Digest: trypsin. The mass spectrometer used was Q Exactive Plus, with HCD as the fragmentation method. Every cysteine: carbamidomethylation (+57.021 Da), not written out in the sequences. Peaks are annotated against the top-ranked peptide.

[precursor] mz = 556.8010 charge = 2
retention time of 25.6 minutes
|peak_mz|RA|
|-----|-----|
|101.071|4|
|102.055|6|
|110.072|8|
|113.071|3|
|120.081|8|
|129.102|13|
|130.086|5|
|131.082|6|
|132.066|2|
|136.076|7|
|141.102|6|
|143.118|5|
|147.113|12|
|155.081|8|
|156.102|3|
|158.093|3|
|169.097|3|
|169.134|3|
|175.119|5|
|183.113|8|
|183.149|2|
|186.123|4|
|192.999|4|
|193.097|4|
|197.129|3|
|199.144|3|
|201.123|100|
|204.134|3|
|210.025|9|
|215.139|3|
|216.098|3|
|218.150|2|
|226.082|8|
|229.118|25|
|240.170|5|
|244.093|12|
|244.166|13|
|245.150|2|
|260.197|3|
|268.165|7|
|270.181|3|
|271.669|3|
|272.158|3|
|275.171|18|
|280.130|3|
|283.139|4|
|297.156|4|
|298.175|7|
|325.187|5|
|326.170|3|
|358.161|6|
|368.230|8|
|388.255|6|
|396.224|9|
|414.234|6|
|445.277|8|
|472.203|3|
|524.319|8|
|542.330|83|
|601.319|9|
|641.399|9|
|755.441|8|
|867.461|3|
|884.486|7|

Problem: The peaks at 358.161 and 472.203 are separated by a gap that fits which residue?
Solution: The separation is 114.042, consistent with asparagine (N) at residue mass 114.043.

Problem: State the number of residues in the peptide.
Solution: 11 residues in total.

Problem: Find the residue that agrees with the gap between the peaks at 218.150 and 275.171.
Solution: Measured gap 57.021 versus residue mass 57.021: a match to glycine (G).

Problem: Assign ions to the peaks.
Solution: {"147.11": "y1+", "218.15": "y2+", "275.17": "y3+", "388.26": "y4+", "445.28": "y5+", "542.33": "y6+", "271.67": "y6++", "641.40": "y7+", "755.44": "y8+", "884.49": "y9+", "229.12": "b2+", "358.16": "b3+", "472.20": "b4+", "129.10": "y1-H2O+", "130.09": "y1-NH3+", "867.46": "y9-NH3+", "201.12": "a2+", "155.08": "PG internal", "169.13": "VP-CO internal", "197.13": "VP internal", "216.10": "EN-CO internal", "226.08": "EN-H2O internal", "244.09": "EN internal", "268.17": "PGI internal", "325.19": "PGIG internal", "396.22": "PGIGA internal", "102.06": "imm. E"}

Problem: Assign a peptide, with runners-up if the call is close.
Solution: DLENVPGIGAK, secure

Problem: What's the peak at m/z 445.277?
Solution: m/z 445.277 is assigned as y5+, that is, the last 5 residues (GIGAK), charge 1+.

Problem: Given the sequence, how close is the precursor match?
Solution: +0.1 ppm, based on a calculated m/z of 556.8009.

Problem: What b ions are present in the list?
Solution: b2, b3 and b4.

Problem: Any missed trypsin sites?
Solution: No site was missed.